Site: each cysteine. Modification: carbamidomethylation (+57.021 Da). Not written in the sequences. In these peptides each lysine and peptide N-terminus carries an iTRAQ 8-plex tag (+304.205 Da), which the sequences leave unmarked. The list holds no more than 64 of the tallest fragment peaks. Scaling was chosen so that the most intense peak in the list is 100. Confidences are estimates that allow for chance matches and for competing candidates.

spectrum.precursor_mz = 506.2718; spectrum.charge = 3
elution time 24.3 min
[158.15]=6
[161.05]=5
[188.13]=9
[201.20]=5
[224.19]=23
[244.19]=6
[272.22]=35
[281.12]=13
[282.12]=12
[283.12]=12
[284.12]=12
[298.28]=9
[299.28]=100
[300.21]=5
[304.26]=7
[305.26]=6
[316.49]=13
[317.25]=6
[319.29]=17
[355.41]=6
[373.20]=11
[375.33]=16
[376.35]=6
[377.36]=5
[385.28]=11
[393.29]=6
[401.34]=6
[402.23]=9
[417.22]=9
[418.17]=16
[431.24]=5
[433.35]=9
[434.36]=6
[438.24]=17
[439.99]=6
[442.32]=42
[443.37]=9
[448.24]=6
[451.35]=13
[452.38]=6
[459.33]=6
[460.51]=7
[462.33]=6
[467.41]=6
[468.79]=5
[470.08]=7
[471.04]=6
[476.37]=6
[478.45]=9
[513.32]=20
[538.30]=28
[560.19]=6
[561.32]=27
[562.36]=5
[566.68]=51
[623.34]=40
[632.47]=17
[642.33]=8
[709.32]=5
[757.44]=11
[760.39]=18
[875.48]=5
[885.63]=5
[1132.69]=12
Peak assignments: b10^2 566.68; y4 442.32; b11^2 623.34; y2 272.22; b9^2 538.30; b4 561.32; y5 513.32; b6 760.39; b5 632.47; b7^2 438.24; b10 1132.69; y3 385.28; y7 757.44; b2 433.35; y6 642.33; a3 462.33; y1-NH3 158.15; b4 13C 562.36; b7 875.48
Shortlist:
- GAGAAQDEAGLPR (confidence 0.99)
Error: -0.8 ppm
Bonds covered: 9 of 12
Stretches of unproven order: G1-A2, G3-A4, P12-R13

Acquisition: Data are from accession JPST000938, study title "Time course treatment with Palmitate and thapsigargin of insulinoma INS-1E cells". Biological source: Rattus rattus. Proteins digested, iTRAQ 8-plex labelled, pooled, fractionated by liquid chromatography (fractions each run separately), analysed by LC-MS/MS on LTQ Orbitrap Velos. The sample: material: INS-1E insulinoma cells; strain: INS-1E. The peptides result from digestion with trypsin. MS/MS on LTQ Orbitrap Velos, fragmentation by CID. Expect fragment mass errors of up to 0.5 m/z.